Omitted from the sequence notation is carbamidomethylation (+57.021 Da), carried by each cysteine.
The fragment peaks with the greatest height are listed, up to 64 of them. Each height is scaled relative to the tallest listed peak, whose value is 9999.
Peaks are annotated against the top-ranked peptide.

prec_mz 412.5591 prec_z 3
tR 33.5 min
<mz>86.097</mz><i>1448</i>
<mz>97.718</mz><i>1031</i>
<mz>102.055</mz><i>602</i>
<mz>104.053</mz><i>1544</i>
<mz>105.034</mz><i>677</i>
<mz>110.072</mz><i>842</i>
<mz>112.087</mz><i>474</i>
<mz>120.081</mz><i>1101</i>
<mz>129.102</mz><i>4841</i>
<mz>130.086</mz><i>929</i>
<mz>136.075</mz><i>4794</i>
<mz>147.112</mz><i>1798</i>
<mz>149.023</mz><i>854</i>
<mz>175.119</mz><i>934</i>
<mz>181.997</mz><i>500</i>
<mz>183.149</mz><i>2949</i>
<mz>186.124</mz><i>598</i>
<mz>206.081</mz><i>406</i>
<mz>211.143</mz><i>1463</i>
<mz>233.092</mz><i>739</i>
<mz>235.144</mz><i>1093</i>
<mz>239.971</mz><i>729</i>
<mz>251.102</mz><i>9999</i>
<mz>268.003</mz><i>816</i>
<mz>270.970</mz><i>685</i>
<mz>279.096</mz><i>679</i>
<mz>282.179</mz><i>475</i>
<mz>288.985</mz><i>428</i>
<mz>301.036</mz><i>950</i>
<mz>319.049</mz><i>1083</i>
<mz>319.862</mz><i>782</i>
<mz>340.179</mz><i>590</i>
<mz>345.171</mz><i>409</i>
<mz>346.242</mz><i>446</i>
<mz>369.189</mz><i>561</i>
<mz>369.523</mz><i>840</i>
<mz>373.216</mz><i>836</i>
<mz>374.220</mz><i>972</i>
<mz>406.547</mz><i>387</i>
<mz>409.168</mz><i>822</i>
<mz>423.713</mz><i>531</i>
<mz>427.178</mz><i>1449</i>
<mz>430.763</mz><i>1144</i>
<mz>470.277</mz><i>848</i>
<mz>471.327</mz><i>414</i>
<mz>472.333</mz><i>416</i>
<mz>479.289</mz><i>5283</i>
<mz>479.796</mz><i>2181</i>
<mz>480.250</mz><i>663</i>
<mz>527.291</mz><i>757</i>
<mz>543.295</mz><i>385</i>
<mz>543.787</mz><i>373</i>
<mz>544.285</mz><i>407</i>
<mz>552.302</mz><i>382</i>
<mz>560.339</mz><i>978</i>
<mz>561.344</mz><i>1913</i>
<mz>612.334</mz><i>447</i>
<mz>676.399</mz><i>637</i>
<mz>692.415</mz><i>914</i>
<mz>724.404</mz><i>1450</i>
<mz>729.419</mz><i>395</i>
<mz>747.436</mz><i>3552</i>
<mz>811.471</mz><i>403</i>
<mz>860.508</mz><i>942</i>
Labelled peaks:
  147.112 y1 +K
  346.242 y3 +AK
  676.399 y6 +SKD
  747.436 y7 +A
  374.220 y7²⁺
  860.508 y8 +L
  430.763 y8²⁺
  479.289 y9²⁺ +P
  319.862 y9³⁺
  279.096 b2 +DY
  129.102 y1-H2O
  130.086 y1-NH3
  729.419 y7-H2O
  470.277 y9-H2O²⁺
  552.302 y10-NH3²⁺
  251.102 a2
  183.149 internal PL-CO
  211.143 internal PL
  282.179 internal PLA
  612.334 internal PLASKD
  86.097 immonium L/I
  136.075 immonium Y
Shortlist:
1. DYPLASKDAKK (confidence 99%)
PTMs: none
Elemental formula: C55H90N14O18
Monoisotopic mass: 1234.6558 Da
Bond coverage: 6 of 10
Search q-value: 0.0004

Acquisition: The study's record names Homo sapiens and Mus musculus. The proteins underwent trypsin digestion. Spectra were acquired on Q Exactive.